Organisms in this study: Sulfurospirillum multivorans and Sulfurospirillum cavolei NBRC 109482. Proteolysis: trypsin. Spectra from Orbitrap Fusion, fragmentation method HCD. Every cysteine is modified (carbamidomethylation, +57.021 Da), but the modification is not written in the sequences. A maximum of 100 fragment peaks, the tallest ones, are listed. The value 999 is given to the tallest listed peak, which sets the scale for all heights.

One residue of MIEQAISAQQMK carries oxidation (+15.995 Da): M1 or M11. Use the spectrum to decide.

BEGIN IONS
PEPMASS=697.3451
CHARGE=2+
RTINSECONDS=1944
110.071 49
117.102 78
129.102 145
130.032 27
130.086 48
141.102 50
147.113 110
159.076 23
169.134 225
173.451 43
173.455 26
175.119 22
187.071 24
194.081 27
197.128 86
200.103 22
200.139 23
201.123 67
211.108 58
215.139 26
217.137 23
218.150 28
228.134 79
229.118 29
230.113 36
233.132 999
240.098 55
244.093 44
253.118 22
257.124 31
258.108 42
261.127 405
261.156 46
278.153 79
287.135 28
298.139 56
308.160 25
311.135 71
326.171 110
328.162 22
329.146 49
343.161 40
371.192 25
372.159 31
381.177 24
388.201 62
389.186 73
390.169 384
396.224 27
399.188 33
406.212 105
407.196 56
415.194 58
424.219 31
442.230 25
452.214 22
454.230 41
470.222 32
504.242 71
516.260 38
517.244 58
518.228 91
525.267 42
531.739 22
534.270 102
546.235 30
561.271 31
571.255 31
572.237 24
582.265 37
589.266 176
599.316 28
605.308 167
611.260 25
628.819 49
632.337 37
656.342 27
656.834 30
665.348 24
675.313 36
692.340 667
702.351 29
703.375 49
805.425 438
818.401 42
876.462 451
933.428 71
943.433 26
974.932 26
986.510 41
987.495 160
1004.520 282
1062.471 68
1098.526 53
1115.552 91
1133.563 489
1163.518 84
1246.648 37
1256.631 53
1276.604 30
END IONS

M1, not M11, is consistent with y6 at 692.340, y8 at 876.462 and y10 at 1133.563. Modification site M1, peptide M(ox)IEQAISAQQMK.

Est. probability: 99%
Peaks accounted for:
a2 233.132
y6 692.340
y10 1133.563
y8 876.462
y7 805.425
b2 261.127
b3 390.169
y9 1004.520
b5 589.266
y5 605.308
y9-NH3 987.495
y1-H2O 129.102
b3-CH4SO 326.171
y1 147.113
y3 406.212
y4 534.270
y10-H2O 1115.552
b4 518.228
b2-CH4SO 197.128
y2 278.153
y3-NH3 389.186
internal EQA-H2O 311.135
internal IS 201.123
y3-H2O 388.201
y4-NH3 517.244
internal SAQQ 415.194
internal EQ-H2O 240.098
b10-H2O 1098.526
internal EQA 329.146
y1-NH3 130.086
internal EQ 258.108
b5-CH4SO 525.267
y9-H2O 986.510
b4-CH4SO 454.230
y4-H2O 516.260
y11 1246.648
internal EQ-CO 230.113
y6-NH3 675.313
b3-H2O 372.159
b5-H2O 571.255
internal QQ 257.124
a5 561.271
b6 702.351
internal SAQ 287.135
internal IEQA 442.230
internal IEQ 371.192
b5-NH3 572.237
p-CH4SO 2+ 665.348
internal SA 159.076
internal QA 200.103
internal AQQ 328.162